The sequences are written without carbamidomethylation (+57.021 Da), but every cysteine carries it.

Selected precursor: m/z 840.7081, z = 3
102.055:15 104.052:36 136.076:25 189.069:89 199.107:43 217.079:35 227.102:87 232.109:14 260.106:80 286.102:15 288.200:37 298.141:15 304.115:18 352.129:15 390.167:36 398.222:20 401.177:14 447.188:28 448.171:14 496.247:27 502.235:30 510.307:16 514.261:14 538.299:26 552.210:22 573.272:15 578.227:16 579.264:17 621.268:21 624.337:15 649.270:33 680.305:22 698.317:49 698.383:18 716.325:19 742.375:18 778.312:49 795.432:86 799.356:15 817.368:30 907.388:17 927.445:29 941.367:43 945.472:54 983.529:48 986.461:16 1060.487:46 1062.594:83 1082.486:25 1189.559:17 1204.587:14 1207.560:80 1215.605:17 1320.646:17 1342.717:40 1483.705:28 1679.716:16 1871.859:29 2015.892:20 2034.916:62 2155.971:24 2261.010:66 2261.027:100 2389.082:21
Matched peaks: 579.26: y_6+, 680.31: y_7+ +T, 817.37: y_8+ +H, 945.47: y_9+ +K, 1060.49: y_10+ +D, 1207.56: y_11+ +F, 1320.65: y_12+ +L, 1483.71: y_13+ +Y, 1871.86: y_17+, 2034.92: y_18+ +Y, 1082.49: y_19++ +E, 2261.01: y_20+ +P, 2389.08: y_22+ +GA, 189.07: b_2+ +MG, 260.11: b_3+ +A, 649.27: b_6+ +PEY, 217.08: y_2-H2O+, 304.12: y_3-H2O+, 448.17: y_5-H2O+, 799.36: y_8-H2O+, 927.45: y_9-H2O+, 1189.56: y_11-H2O+, 232.11: a_3+, 621.27: a_6+, 199.11: PE-CO internal, 227.10: PE internal, 298.14: APE internal, 390.17: PEY internal, 447.19: PEYG internal, 578.23: PEYGM internal, 102.06: imm. E, 104.05: imm. M, 136.08: imm. Y
Match: MGAPEYGMAEYLFDKHTLGSSES
Probability: 0.99
Alternative assignments: none close
PTMs: none
Theoretical neutral mass: 2519.0985 Da

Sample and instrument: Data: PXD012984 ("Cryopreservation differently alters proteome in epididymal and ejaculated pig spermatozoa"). The sample analysed here came from Sus scrofa domesticus. Enzyme: trypsin. Acquired on TripleTOF 5600.